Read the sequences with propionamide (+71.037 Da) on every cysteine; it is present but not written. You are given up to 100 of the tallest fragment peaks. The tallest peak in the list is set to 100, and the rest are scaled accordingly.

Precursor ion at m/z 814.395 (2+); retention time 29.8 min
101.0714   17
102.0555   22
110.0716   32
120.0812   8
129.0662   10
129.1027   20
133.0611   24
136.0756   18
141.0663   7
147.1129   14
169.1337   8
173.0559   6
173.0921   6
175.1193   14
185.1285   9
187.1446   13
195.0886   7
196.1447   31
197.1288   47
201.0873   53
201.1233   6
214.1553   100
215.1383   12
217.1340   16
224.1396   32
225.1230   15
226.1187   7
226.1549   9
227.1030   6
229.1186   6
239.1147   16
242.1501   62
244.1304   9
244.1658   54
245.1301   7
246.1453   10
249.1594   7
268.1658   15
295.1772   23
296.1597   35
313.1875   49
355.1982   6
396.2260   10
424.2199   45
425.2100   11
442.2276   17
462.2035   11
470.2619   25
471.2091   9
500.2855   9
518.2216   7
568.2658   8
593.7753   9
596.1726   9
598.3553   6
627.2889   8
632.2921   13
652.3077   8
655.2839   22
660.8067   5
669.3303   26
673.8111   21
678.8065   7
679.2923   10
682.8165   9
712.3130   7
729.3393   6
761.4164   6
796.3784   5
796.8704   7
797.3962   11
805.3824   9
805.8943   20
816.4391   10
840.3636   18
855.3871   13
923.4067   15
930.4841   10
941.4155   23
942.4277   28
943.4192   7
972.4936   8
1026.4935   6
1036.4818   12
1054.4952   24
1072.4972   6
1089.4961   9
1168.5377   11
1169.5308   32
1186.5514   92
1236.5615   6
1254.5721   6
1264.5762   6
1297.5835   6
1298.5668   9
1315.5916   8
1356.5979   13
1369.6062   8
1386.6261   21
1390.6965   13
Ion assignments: {"y1+ +N": 133.0611, "y2+ +L": 246.1453, "y6+": 669.3303, "y8+ +GE": 855.3871, "y9+ +S": 942.4277, "y10+ +F": 1089.4961, "y11+ +P": 1186.5514, "y11++": 593.7753, "y12+ +E": 1315.5916, "y13+ +A": 1386.6261, "b2+ +QL": 242.1501, "b3+ +A": 313.1875, "b4+ +E": 442.2276, "y2-NH3+": 229.1186, "y6-NH3+": 652.3077, "y11-H2O+": 1168.5377, "y11-NH3+": 1169.5308, "y12-H2O+": 1297.5835, "y12-NH3+": 1298.5668, "y13-NH3+": 1369.6062, "b2-H2O+": 224.1396, "b2-NH3+": 225.1230, "b3-H2O+": 295.1772, "b3-NH3+": 296.1597, "b4-H2O+": 424.2199, "b11-H2O++": 568.2658, "b12-H2O++": 632.2921, "b13-H2O++": 682.8165, "a1+": 101.0714, "a2+": 214.1553, "precursor-H2O++": 805.3824, "internal-AE-CO": 173.0921, "internal-LA": 185.1285, "internal-TL-CO": 187.1446, "internal-HG": 195.0886, "internal-TL-H2O": 197.1288, "internal-AE": 201.0873, "internal-TL": 215.1383, "internal-PF-CO": 217.1340, "internal-EP": 227.1030, "internal-PF": 245.1301, "internal-PFSGE": 518.2216, "internal-PFSGEH": 655.2839, "immonium E": 102.0555, "immonium H": 110.0716, "immonium F": 120.0812}
Top hit: QLAEPFSGEHGQTLN
ID confidence: 98%
Not ruled out: none
Mods: none | Elemental formula: C70H106N20O25 | Bonds covered: 9 of 14 | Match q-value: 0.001

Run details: The proteins were cleaved with trypsin. What were the spectra measured on? Q Exactive.